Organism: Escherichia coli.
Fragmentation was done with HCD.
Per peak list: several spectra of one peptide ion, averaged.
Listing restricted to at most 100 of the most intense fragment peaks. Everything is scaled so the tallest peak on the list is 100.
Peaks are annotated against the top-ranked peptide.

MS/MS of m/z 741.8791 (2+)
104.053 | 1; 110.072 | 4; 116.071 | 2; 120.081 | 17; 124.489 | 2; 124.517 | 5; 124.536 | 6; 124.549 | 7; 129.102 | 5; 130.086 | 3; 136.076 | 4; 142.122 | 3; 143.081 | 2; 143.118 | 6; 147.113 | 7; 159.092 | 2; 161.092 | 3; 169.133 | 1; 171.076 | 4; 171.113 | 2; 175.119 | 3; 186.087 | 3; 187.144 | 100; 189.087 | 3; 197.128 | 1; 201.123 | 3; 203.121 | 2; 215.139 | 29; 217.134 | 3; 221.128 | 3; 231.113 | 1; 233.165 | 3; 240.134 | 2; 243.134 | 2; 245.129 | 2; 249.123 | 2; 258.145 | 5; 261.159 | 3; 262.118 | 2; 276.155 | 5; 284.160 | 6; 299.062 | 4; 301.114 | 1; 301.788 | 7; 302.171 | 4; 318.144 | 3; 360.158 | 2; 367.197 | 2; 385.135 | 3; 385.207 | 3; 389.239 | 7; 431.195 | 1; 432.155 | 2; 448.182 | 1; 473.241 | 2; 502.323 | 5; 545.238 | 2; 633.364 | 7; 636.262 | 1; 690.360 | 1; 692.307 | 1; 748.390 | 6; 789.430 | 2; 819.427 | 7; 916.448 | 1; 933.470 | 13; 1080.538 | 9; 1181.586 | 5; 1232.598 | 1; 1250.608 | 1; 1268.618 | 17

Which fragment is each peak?
147.11 y1 +K, 276.16 y2 +E, 389.24 y3 +L, 502.32 y4 +L, 633.36 y5 +M, 748.39 y6 +D, 819.43 y7 +A, 933.47 y8 +N, 1080.54 y9 +F, 1181.59 y10 +T, 1268.62 y11 +S, 215.14 b2 +TL, 302.17 b3 +S, 129.10 y1-H2O, 130.09 y1-NH3, 258.15 y2-H2O, 916.45 y8-NH3, 1250.61 y11-H2O, 197.13 b2-H2O, 284.16 b3-H2O, 385.21 b4-H2O, 187.14 a2, 161.09 int. ST-CO, 171.08 int. ST-H2O, 186.09 int. NA, 189.09 int. ST, 201.12 int. LS, 217.13 int. ML-CO, 221.13 int. TF-CO, 231.11 int. TF-H2O, 243.13 int. LE, 245.13 int. ML, 249.12 int. TF, 262.12 int. FN, 301.11 int. NAD, 360.16 int. DML, 431.20 int. ADML, 432.16 int. NADM, 448.18 int. FNAD, 473.24 int. DMLL, 104.05 imm M, 120.08 imm F

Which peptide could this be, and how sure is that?
- TLSTFNADMLLEK (confident)

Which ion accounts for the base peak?
m/z 187.144: a2, the first 2 residues (TL), charge 1+, minus CO.

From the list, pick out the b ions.
b2 and b3.

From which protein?
PEP-dependent dihydroxyacetone kinase, phosphoryl donor subunit DhaM (dhaM, P37349), residues 179 to 191.

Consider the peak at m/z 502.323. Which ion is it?
The m/z 502.323 peak is y4, meaning the last 4 residues (LLEK), charge 1+.